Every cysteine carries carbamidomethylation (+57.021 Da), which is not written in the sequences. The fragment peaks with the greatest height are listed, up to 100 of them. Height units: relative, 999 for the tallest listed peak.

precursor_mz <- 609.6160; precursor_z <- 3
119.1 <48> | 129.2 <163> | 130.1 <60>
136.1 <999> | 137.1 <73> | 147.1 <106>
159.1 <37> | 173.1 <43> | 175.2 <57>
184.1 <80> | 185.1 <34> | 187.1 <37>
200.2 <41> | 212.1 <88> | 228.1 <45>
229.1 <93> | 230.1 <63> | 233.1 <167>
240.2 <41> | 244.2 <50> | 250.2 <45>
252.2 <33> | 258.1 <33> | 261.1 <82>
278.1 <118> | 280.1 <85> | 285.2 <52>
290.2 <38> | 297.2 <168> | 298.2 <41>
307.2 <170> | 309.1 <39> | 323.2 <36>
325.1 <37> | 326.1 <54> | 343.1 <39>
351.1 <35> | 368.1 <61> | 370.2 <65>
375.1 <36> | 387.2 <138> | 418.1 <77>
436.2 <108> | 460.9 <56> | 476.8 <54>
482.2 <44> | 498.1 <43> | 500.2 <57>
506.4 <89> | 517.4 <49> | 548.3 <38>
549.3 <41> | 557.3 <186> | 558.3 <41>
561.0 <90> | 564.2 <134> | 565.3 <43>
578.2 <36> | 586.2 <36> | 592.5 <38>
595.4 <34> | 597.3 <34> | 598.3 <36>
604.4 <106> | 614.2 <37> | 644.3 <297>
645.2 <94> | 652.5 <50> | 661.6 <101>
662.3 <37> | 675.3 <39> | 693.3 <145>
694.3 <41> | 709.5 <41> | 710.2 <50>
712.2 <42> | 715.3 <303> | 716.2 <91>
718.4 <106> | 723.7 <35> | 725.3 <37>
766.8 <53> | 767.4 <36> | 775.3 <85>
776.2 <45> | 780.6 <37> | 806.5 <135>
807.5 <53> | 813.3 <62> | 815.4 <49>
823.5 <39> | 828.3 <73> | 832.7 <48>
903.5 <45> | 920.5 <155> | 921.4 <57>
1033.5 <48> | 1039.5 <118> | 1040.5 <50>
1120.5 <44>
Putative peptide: YNNNNSSLNLEKECK
Reliability: very high, 99%
Precursor error: -0.2 ppm
Explained intensity: 41%
Order not shown by the fragments: Y1-N2
Annotated peaks: 136.1 -> imm(Y), 307.2 -> y2, 129.2 -> y1-18, 920.5 -> y7, 693.3 -> y5, 806.5 -> y6, 564.2 -> y4, 278.1 -> b2, 436.2 -> y3, 604.4 -> y10^2+, 147.1 -> y1, 718.4 -> y12^2+, 661.6 -> y11^2+, 561.0 -> y9^2+, 775.3 -> y13^2+, 261.1 -> b2-17, 418.1 -> y3-18, 921.4 -> y7 isotope, 807.5 -> y6 isotope, 1033.5 -> y8, 250.2 -> a2, 1120.5 -> y9, 565.3 -> y4 isotope, 694.3 -> y5 isotope, 675.3 -> y5-18, 375.1 -> b3-17

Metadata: The analysed material came from Plasmodium berghei anka. Experimental condition: strain: ANKA. MS2 resolution: low (0.5 m/z tolerance).